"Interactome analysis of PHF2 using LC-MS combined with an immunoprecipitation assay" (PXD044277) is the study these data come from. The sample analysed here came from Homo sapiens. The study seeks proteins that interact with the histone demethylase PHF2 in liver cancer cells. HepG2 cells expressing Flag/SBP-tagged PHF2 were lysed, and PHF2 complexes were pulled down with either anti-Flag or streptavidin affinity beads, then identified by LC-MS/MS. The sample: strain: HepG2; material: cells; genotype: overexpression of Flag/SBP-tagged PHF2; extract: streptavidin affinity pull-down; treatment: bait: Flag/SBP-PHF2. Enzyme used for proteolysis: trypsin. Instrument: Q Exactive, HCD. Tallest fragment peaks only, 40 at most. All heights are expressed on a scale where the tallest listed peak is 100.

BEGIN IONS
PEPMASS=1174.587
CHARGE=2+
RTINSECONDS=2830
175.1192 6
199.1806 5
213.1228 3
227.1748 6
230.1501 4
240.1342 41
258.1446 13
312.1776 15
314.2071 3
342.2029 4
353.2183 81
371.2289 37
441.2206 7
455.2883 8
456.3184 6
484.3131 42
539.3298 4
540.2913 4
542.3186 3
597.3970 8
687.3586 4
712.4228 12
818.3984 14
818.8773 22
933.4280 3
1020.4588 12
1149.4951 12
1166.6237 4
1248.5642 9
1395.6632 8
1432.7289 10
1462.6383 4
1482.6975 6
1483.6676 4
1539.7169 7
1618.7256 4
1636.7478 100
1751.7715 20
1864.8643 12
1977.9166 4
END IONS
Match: (+57.02)-ISLLLDPGSFVESDMFVEHR (0.75); alternatively none of these (0.25)
Labelled peaks: y14 at 1636.7478; b3-H2O at 353.2183; b4 at 484.3131; b2-H2O at 240.1342; b3 at 371.2289; y14++ at 818.8773; y15 at 1751.7715; y2 at 312.1776; y6 at 818.3984; b2 at 258.1446; y9 at 1149.4951; b6 at 712.4228; y8 at 1020.4588; y16 at 1864.8643; y10 at 1248.5642; internal LLLD at 455.2883; b5 at 597.3970; y3 at 441.2206; internal LL at 227.1748; y1 at 175.1192; a4 at 456.3184; internal LL-CO at 199.1806; y14-H2O at 1618.7256; y17 at 1977.9166; internal LLD at 342.2029; y4 at 540.2913; a2 at 230.1501; y5 at 687.3586; internal SLL at 314.2071; y7 at 933.4280